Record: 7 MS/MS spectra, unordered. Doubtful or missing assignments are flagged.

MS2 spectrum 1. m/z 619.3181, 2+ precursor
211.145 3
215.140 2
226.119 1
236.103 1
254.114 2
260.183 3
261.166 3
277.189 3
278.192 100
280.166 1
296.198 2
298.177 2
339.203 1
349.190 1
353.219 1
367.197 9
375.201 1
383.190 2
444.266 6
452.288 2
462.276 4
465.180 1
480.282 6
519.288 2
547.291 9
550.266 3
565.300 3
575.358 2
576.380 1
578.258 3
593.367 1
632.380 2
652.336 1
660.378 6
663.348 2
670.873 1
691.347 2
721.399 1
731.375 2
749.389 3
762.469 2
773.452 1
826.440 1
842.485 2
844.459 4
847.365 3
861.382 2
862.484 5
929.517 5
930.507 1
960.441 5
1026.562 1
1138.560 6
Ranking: unidentified
Observed mass: 1236.622 Da

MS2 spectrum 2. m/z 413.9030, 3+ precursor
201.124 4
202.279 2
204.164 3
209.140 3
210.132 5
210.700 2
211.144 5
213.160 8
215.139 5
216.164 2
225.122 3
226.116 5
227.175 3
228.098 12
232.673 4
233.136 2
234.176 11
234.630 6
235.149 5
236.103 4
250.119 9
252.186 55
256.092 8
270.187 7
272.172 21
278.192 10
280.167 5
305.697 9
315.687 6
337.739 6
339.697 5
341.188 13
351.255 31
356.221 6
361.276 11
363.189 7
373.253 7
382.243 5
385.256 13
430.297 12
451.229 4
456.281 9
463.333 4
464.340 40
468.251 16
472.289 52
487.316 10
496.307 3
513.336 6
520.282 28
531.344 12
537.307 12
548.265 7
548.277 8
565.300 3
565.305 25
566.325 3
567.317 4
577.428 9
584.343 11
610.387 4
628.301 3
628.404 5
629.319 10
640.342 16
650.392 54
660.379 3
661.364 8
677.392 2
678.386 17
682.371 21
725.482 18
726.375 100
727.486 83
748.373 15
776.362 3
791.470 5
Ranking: {"K(+4)HES(ph)PLLVTK(+4)": "99%"}
Theoretical neutral mass: 1238.6876 Da; Explained intensity: 26%; Cleavages seen: 6 of 9; Protein's organism: Homo sapiens; Observed mass: 1238.687 Da; Order not shown by the fragments: K1-H2, E3-S4, T9-K10
Interpreted peaks: 252.186 y2, 464.340 y4, 351.255 y3, 565.305 b5-H3PO4, 678.386 b6-H3PO4, 468.251 b4-H3PO4, 748.373 a6, 234.176 y2-H2O, 577.428 y5, 270.187 b2, 337.739 y6++, 234.630 b4-H3PO4++, 791.470 b7-H3PO4, 339.697 b6-H3PO4++, 232.673 y4++, 776.362 b6

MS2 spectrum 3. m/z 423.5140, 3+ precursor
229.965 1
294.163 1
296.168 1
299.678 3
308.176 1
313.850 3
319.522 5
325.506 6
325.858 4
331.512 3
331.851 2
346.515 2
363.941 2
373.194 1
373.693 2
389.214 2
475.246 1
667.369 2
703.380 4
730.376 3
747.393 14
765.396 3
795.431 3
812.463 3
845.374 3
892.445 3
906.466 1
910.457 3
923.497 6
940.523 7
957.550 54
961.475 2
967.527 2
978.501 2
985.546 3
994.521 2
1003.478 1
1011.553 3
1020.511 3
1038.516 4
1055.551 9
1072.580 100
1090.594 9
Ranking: {"DQR(+6)S(ph)AS(ph)R(+6)DR(+6)": "45%", "other": "55%"}
Observed mass: 1267.520 Da
Interpreted peaks: 299.678 y5-H3PO4++, 296.168 y2

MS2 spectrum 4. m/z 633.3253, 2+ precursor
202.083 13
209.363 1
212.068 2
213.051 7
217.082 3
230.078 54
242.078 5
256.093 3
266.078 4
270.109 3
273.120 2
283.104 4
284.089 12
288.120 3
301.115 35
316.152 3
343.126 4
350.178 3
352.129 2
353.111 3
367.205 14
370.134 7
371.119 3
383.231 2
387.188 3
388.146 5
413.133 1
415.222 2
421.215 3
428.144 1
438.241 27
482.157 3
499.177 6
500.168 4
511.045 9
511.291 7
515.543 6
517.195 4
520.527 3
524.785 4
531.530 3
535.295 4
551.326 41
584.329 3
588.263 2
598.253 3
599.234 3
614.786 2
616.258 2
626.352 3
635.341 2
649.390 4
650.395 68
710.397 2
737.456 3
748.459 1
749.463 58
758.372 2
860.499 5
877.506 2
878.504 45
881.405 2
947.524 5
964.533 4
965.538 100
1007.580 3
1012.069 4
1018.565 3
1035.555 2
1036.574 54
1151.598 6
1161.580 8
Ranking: {"NDASEVVLAGER(+6)": "99%"}
Theoretical neutral mass: 1264.6355 Da; Explained intensity: 85%; Cleavages seen: 9 of 11; Protein's organism: Homo sapiens; Observed mass: 1264.636 Da; Order not shown by the fragments: G10-R12
Interpreted peaks: 965.538 y9, 650.395 y6, 749.463 y7, 1036.574 y10, 230.078 b2, 878.504 y8, 551.326 y5, 301.115 b3, 438.241 y4, 367.205 y3, 202.083 a2, 284.089 b3-NH3, 370.134 b4-H2O, 213.051 b2-NH3, 1151.598 y11, 499.177 b5-H2O, 388.146 b4, 947.524 y9-H2O, 860.499 y8-H2O, 500.168 b5-NH3, 283.104 b3-H2O, 517.195 b5, 270.109 ASE-H2O internal, 599.234 b6-NH3, 217.082 SE internal, 316.152 SEV internal, 421.215 y4-NH3, 288.120 ASE internal, 371.119 b4-NH3, 387.188 ASEV internal, 350.178 y3-NH3, 598.253 b6-H2O, 1018.565 y10-H2O, 616.258 b6, 273.120 a3, 212.068 b2-H2O, 588.263 a6, 415.222 SEVV internal

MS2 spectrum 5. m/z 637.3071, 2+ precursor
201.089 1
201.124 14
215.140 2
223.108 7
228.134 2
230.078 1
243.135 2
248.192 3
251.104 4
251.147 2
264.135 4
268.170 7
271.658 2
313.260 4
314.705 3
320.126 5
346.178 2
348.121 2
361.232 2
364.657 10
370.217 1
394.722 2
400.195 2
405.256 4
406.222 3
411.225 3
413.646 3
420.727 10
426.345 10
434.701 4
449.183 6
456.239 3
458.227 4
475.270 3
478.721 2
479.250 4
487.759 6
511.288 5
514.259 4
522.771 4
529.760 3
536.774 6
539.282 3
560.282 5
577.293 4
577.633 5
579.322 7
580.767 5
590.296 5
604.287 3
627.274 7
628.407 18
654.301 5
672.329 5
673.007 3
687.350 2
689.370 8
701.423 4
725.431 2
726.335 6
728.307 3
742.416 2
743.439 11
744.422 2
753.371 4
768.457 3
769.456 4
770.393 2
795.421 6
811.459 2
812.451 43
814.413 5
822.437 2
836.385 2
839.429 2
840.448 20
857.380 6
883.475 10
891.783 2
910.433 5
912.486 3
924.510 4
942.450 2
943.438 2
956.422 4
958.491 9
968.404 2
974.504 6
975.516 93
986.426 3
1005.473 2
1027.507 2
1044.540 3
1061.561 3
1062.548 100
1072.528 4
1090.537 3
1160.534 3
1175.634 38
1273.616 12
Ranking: {"LSYS(ph)DSDLK(+4)R(+6)": "99%"}
Theoretical neutral mass: 1272.5996 Da; Explained intensity: 48%; Cleavages seen: 7 of 9; Protein's organism: Homo sapiens; Observed mass: 1272.600 Da; Order not shown by the fragments: S6-D7, K9-R10
Interpreted peaks: 1062.548 y9-H3PO4, 975.516 y8-H3PO4, 812.451 y7-H3PO4, 628.407 y5, 201.124 b2, 1273.616 parent, 743.439 y6, 426.345 y3, 223.108 SY-CO internal, 580.767 y9++, 910.433 y7, 313.260 y2, 251.104 SY internal, 1160.534 y9, 314.705 y5++, 346.178 b3-H2O

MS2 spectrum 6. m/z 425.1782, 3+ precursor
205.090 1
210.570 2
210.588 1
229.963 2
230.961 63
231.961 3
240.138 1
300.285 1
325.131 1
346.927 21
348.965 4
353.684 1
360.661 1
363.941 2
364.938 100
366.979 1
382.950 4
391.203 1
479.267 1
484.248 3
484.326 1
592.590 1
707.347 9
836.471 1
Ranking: no peptide assigned
Observed mass: 1272.513 Da

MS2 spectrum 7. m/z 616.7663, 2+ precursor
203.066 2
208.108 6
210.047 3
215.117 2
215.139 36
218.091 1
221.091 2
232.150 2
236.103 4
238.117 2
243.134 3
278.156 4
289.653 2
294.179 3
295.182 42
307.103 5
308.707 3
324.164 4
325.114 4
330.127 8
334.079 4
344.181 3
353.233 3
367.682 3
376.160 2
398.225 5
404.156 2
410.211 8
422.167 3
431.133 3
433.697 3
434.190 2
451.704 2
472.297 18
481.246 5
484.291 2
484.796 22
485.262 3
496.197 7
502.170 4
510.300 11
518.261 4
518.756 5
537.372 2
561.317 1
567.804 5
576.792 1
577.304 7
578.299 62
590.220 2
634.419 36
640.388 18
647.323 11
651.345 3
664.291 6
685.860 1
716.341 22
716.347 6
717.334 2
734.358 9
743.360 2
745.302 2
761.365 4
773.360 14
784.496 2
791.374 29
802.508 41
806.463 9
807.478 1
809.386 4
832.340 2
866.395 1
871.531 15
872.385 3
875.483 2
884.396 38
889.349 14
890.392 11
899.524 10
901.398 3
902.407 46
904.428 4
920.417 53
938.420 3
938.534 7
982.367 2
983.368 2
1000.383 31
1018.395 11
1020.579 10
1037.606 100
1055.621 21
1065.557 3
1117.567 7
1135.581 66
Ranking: {"TIEGSS(ph)PADNR(+6)": "99%"}
Theoretical neutral mass: 1231.5177 Da; Explained intensity: 32%; Cleavages seen: 7 of 10; Protein's organism: Homo sapiens; Observed mass: 1231.518 Da; Order not shown by the fragments: T1-I2, G4-S5, N10-R11
Interpreted peaks: 578.299 y5, 920.417 y9-H3PO4, 295.182 y2, 215.139 b2, 1000.383 y9-H2O, 791.374 y8-H3PO4, 889.349 y8, 647.323 y6-H3PO4, 1018.395 y9, 734.358 y7-H3PO4, 410.211 y3, 481.246 y4, 278.156 y2-NH3, 324.164 y6-H3PO4++, 367.682 y7-H3PO4++, 344.181 b3, 745.302 y6, 289.653 y5++

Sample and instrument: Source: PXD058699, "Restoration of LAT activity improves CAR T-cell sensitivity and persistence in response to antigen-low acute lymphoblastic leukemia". The sample was taken from Homo sapiens. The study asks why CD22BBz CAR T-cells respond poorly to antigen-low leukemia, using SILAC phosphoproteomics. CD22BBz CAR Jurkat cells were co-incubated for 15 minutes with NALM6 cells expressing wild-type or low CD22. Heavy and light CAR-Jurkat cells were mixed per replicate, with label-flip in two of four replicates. Cleavage enzyme: trypsin. The data come from Q Exactive HF-X. Note that fragments of known charge are reported as if singly charged.